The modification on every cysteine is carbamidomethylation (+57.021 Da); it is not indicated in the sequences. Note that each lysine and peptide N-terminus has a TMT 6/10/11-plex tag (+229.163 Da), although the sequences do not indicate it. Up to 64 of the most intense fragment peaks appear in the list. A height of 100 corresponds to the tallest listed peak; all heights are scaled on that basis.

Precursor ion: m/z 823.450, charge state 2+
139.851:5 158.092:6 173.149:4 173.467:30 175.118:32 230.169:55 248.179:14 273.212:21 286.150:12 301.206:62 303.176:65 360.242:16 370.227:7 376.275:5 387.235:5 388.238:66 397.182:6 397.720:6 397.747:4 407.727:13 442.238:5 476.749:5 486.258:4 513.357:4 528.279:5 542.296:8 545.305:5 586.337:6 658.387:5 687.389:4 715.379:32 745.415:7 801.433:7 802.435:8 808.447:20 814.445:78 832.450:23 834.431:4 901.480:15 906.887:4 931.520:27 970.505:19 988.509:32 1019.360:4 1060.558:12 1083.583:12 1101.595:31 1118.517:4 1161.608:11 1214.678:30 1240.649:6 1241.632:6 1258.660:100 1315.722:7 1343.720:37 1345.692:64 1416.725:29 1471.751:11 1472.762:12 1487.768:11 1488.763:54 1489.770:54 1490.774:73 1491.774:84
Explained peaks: 1258.660 is y11; 814.445 is b6; 388.238 is b2; 303.176 is y2; 1345.692 is y12; 301.206 is b1; 230.169 is whole tag; 1343.720 is b11; 715.379 is b5; 175.118 is y1; 988.509 is b8; 1101.595 is b9; 1214.678 is b10; 931.520 is y8; 832.450 is y7; 273.212 is a1; 970.505 is b8-H2O; 360.242 is a2; 901.480 is b7; 407.727 is y7-H2O^2; 1060.558 is y9; 286.150 is y2-NH3; 1083.583 is b9-H2O; 1161.608 is y10; 1315.722 is a11; 370.227 is b2-H2O; 745.415 is y6; 1240.649 is y11-H2O; 158.092 is y1-NH3; 1241.632 is y11-NH3; 586.337 is b4; 528.279 is y4-NH3; 545.305 is y4; 658.387 is y5; 687.389 is a5
Hits:
1. ASPTEVSSILEQR	99%
Modifications: only the fixed ones
Explained intensity: 66%
Taxon: Chaetomium thermophilum
Measured neutral mass: 1644.885 Da
Order not shown by the fragments: none

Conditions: Sampled organism(s): Thermochaetoides thermophila. Conditions of this sample: strain: CGMCC 3.17990; material: mycelium; medium: CCM medium; time: 3 days growth; temperature: 30, 50 and 55 °C mixed in one TMT set; fraction: 17. Proteins were proteolysed with trypsin. Peptides were fragmented with HCD and the spectra were recorded on Q Exactive Plus.